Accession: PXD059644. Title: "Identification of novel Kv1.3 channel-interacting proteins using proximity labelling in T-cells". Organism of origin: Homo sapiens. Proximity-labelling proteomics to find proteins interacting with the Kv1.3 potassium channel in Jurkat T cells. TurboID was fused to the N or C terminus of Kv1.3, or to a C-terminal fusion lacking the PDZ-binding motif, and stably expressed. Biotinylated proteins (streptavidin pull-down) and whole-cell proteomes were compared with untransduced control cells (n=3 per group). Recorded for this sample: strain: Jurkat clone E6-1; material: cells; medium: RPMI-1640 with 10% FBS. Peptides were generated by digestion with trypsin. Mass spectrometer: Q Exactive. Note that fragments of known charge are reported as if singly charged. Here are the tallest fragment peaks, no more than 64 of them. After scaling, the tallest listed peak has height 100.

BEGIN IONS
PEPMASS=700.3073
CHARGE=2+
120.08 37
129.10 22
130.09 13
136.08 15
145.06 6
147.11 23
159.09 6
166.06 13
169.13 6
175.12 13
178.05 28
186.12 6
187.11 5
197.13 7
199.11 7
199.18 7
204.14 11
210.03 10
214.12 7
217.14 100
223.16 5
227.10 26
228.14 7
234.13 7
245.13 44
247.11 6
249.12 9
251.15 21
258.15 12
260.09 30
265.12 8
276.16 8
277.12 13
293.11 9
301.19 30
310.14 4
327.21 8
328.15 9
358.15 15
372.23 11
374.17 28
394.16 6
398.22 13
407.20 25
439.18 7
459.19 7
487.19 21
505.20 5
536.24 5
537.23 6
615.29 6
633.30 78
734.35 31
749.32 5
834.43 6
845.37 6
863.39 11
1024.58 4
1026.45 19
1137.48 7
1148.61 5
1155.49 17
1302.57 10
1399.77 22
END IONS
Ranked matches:
#1 PFEYETPEMEK, probability 0.99
PTMs: none
Molecular formula: C63H90N12O22S
Calculated mass: 1398.6013 Da
Precursor error: -0.9 ppm
Measured neutral mass: 1398.600 Da
Marked peaks:
217.14 a2
633.30 y5
245.13 b2
120.08 imm. F
734.35 y6
374.17 b3
227.10 internal PE
407.20 y3
147.11 y1
129.10 y1-H2O
487.19 internal PEME
1026.45 y8
1155.49 y9
358.15 internal PEM
136.08 imm. Y
277.12 internal FE
130.09 y1-NH3
258.15 y2-H2O
863.39 y7
1302.57 y10
328.15 internal ETP
249.12 internal FE-CO
293.11 internal EY
265.12 internal EY-CO
276.16 y2
459.19 internal TPEM
199.11 internal TP
1137.48 y9-H2O
537.23 b4
845.37 y7-H2O
394.16 internal YET
615.29 y5-H2O
749.32 b6-H2O
536.24 y4
310.14 internal ETP-H2O